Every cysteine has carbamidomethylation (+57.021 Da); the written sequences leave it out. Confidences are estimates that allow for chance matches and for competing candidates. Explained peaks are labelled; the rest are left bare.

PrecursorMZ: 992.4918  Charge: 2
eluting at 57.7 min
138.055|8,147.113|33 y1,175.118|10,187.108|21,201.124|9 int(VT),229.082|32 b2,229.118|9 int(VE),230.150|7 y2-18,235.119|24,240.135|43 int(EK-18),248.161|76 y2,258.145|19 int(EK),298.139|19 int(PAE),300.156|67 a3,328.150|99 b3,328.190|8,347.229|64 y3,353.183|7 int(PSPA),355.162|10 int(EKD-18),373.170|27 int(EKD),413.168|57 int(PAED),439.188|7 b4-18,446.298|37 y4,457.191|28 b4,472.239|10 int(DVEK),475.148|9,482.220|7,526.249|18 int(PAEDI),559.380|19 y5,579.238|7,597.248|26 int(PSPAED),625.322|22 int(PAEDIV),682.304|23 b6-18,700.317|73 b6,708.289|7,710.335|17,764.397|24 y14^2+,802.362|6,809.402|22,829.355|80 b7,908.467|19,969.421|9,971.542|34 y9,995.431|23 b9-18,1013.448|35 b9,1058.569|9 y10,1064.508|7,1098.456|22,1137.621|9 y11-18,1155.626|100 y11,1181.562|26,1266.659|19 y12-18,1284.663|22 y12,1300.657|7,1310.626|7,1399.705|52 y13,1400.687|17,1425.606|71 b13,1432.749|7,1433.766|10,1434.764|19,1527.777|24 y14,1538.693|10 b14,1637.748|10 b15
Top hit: (+42.01)-ADVEKDEPSPAEDIVVTK
Match confidence: very high, 99%
Formula: C85H138N20O34
Cleavages seen: 13 of 17
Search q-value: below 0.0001
Protein: Peptidase M24 domain-containing protein (DPMN_031729, A0A9D4M2N9)
Protein's organism: Dreissena polymorpha

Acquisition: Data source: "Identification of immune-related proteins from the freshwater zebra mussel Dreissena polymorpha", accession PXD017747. Sampled organism(s): Dreissena polymorpha. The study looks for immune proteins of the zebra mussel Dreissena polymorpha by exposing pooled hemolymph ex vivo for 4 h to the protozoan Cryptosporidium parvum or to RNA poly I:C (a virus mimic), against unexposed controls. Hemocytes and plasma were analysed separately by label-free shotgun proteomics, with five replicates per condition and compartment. Digestion of the proteins employed trypsin. The instrument used was Q Exactive HF.